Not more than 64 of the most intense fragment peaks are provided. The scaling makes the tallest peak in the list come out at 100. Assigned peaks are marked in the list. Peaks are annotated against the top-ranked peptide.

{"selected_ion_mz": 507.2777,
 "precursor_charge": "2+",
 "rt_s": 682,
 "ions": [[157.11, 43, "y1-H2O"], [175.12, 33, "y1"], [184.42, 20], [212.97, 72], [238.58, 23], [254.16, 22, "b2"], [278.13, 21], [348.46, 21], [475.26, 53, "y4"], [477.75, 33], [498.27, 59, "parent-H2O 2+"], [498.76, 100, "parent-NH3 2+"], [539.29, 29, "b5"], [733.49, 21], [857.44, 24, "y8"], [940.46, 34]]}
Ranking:
- RPAVDTQAR: confident, 99%
Mods: none
Chemical formula: C41H72N16O14
Monoisotopic mass: 1012.5414 Da
Matched intensity: 60%
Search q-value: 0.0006
Source protein: Stomatin (STOM, A0AAA9RSI1)
Location: 5-13
Taxon: Bos taurus
Neutral mass: 1012.541 Da
Stretches of unproven order: A3-D5, T6-A8

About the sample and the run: Sample: Bos taurus. Sample conditions: strain: German Holstein; material: kidney cortex and medulla; medium: total mixed ration, 15% crude protein. The protease here was trypsin. What were the spectra measured on? Q Exactive HF.